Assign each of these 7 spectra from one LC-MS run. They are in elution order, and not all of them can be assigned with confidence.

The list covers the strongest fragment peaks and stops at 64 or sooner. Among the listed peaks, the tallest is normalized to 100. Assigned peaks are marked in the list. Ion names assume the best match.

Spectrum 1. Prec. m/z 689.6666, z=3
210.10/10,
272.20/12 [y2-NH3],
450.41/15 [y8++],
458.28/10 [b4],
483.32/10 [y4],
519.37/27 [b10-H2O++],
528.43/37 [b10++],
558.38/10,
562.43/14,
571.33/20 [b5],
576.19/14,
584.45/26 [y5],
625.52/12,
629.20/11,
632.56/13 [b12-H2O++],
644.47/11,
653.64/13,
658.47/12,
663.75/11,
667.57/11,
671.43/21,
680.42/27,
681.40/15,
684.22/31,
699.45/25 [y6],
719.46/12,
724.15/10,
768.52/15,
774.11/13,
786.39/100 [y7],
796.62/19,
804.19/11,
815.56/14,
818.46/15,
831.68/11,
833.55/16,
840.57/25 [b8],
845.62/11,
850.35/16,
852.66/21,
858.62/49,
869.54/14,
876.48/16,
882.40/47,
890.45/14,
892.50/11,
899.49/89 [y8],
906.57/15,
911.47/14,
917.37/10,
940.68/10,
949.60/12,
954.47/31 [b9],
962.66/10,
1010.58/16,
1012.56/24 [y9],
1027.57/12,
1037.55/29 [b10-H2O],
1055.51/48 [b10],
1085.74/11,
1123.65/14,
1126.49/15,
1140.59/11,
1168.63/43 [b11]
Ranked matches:
- DADRLPN[+0.9840]GNTLISDTHGNR [fairly high, 85%]
- DADRLPNGN[+0.9840]TLISDTHGNR [very low, 5%]
Localization is not certain.
Modified residues: deamidation on N7 | Elemental formula: C83H135N29O33 | Monoisotopic mass: 2065.9777 Da

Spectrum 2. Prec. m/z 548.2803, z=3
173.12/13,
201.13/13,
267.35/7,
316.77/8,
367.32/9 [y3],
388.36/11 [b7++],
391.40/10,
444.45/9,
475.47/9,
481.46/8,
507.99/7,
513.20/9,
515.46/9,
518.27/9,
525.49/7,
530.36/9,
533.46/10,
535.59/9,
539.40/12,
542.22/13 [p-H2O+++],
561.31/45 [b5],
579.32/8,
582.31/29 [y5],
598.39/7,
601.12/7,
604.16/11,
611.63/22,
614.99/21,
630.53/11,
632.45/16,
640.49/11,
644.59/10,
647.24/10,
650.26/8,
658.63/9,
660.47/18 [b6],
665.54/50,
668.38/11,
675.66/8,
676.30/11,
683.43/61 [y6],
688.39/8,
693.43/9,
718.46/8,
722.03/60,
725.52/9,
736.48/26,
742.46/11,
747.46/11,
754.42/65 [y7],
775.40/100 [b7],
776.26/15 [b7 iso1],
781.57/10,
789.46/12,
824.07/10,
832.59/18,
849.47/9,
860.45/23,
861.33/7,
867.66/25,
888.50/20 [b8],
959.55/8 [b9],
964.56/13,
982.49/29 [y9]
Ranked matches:
- GRSPYVDLATSQGYK picked at isotope +1 [high, 99%]
Modified residues: none | Elemental formula: C72H112N20O24 | Monoisotopic mass: 1640.8158 Da

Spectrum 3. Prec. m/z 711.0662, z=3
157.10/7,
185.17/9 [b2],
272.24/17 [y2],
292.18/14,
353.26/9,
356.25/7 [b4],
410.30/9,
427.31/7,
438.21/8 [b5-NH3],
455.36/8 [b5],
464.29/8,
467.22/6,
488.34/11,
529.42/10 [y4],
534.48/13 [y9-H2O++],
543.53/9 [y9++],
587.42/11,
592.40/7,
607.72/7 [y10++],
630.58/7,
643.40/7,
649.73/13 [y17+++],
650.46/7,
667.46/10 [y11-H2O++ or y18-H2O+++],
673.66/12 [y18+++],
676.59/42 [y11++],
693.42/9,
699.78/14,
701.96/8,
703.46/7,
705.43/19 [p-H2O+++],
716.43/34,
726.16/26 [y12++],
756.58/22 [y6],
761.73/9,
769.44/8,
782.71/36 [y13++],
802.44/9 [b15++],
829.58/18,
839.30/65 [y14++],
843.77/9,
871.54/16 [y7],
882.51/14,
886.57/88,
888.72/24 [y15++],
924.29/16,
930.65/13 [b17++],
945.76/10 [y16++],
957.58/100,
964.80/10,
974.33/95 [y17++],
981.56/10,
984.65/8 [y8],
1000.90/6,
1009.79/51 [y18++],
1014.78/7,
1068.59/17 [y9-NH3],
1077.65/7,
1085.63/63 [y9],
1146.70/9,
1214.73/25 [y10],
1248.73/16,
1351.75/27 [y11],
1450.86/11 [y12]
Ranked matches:
- LAGNVLLVHETIN[+0.9840]QVKEPR [fairly high, 95%]
Modified residues: deamidation on N13 | Elemental formula: C94H159N27O29 | Monoisotopic mass: 2130.1797 Da

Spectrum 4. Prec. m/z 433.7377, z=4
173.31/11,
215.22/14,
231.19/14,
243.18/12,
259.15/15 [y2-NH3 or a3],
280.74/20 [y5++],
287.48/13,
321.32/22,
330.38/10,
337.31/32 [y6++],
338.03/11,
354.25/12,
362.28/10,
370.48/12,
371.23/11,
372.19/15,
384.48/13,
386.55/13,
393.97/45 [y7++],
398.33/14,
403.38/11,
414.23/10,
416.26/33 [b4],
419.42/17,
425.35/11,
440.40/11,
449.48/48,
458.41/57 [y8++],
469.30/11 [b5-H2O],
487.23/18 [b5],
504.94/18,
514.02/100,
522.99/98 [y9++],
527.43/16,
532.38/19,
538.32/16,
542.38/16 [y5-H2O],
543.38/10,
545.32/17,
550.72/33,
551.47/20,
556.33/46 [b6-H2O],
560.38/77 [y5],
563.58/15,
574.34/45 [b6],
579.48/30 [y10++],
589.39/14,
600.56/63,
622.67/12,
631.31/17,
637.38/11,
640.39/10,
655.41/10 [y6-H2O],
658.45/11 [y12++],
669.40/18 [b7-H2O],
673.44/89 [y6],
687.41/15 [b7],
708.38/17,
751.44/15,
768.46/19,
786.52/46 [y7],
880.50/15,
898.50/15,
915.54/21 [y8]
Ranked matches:
- GKTEASLEELLGRAEK picked at isotope +1 [high, 99%]
Modified residues: none | Elemental formula: C73H127N21O27 | Monoisotopic mass: 1729.9210 Da

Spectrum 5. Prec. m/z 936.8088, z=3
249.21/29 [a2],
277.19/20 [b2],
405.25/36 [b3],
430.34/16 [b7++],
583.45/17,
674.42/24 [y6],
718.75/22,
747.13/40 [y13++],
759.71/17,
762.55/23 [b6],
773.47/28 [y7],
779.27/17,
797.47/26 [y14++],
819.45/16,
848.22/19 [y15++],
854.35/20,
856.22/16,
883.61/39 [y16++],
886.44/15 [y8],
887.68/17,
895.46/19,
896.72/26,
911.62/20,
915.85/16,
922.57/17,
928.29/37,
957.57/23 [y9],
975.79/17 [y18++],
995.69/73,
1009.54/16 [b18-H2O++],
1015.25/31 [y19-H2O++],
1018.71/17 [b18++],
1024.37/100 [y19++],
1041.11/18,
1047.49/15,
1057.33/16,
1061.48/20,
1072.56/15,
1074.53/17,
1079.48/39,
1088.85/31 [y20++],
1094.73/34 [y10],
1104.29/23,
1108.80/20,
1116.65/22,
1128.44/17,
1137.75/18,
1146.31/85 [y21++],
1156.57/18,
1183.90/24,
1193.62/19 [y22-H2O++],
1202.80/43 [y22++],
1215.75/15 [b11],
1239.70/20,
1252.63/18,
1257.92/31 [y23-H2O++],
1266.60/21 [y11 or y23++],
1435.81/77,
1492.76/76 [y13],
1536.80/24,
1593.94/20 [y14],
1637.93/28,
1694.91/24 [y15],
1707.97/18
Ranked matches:
- YIQIDEPALATTPED[+57.0215]HAIVGEALER [low, 45%]
- YIQIDEPALATTPEDH[+57.0215]AIVGEALER [very low, 15%]
- YIQIDEPALATTPE[+57.0215]DHAIVGEALER [very low, 15%]
Localization is not certain.

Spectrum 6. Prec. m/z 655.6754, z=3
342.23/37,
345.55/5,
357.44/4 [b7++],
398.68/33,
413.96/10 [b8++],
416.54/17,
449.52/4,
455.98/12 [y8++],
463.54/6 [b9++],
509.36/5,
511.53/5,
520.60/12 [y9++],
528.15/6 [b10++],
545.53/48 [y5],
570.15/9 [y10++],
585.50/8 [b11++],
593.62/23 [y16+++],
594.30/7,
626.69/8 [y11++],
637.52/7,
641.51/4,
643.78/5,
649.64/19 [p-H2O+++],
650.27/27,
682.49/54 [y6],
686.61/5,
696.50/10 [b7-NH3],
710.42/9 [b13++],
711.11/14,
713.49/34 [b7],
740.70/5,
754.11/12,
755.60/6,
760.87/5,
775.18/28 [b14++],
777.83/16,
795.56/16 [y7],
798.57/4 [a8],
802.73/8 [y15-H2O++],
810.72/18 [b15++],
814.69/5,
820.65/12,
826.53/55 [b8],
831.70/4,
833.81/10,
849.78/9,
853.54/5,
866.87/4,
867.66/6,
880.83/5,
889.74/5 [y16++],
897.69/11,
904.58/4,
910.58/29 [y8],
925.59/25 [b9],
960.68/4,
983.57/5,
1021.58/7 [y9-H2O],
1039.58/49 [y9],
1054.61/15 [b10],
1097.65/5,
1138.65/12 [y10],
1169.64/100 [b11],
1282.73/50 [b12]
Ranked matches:
- ADRLGAELVEDLHEALGR picked at isotope +1 [fairly high, 90%]
Modified residues: none | Elemental formula: C83H138N26O29 | Monoisotopic mass: 1963.0123 Da

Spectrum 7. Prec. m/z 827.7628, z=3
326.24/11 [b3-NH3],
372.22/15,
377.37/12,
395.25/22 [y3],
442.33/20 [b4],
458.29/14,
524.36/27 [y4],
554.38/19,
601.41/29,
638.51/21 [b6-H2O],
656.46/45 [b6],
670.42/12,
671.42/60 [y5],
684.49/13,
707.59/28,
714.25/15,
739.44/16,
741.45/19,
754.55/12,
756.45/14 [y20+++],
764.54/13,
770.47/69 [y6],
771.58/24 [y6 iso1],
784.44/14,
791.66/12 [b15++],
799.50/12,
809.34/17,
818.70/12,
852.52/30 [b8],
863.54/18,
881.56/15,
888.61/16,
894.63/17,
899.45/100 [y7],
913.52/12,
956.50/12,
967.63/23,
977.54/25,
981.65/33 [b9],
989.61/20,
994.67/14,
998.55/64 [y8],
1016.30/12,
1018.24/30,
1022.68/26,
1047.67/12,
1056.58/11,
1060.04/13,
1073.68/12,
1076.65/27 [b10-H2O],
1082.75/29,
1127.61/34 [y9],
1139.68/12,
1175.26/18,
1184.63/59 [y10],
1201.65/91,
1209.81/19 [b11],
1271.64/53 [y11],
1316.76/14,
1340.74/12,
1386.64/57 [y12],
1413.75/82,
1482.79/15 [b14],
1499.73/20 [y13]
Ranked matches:
- TLKVTLPVELDSGEVEVFEGYR picked at isotope +1 [fairly high, 90%]
Modified residues: none | Elemental formula: C112H178N26O37 | Monoisotopic mass: 2479.2846 Da

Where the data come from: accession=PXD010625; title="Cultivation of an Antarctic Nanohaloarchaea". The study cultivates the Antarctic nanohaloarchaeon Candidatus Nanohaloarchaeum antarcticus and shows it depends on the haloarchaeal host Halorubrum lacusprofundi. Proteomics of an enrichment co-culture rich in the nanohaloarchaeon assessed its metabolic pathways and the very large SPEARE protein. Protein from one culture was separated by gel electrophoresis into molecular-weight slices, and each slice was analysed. Sample conditions: run type: fraction series; organism: Candidatus Nanohaloarchaeum antarcticus with Halorubrum lacusprofundi (enrichment co-culture); material: cells (whole cell protein extract); extract: SDS-PAGE gel slice, in-gel trypsin digest; fraction: gel slice 52-95 kDa. Proteolysis: trypsin. Tandem mass spectra were obtained on Orbitrap Fusion Lumos. Fragment masses are of low resolution, good to about 0.5 m/z.